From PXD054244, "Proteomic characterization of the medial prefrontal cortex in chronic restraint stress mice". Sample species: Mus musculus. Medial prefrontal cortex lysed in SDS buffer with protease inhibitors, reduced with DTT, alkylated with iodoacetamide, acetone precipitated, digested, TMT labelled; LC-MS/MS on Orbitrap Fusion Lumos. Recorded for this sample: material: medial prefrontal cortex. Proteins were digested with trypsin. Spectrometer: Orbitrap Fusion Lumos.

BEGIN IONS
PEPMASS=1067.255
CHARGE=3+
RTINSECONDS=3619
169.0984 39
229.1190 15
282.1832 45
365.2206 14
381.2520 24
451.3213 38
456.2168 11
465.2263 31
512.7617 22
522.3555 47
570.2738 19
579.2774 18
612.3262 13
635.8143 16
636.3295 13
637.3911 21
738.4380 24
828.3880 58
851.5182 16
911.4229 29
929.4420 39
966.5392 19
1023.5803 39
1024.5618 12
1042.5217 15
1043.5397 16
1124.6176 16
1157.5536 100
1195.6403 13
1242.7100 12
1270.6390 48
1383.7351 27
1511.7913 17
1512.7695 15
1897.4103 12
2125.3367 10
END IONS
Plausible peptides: {"[+304.2071]-FC[+57.0215]SETIDIIQPALVLATGDLTDAK[+304.2071]": "almost certain, 99%"}
Mods: a TMTpro tag on the N-terminus, carbamidomethylation on C2 and a TMTpro tag on K24; Chemical formula: C130[13C]14H237N29[15N]4O45S; Calculated mass: 3198.7343 Da; Precursor neutral mass: 3198.743 Da; Order not fixed by the main ion series: F1-C2, S3-E4, P11-L15
Fragment ions: 169.0984 int. PA | 229.1190 int. ID | 282.1832 int. PAL | 381.2520 int. PALV | 451.3213 y1 | 522.3555 y2 | 612.3262 b2 | 637.3911 y3 | 738.4380 y4 | 828.3880 b4 | 851.5182 y5 | 911.4229 b5-H2O | 929.4420 b5 | 966.5392 y6 | 1023.5803 y7 | 1042.5217 b6 | 1124.6176 y8 | 1157.5536 b7 | 1195.6403 y9 | 1242.7100 y21-NH3++ | 1270.6390 b8 | 1383.7351 b9 | 1511.7913 b10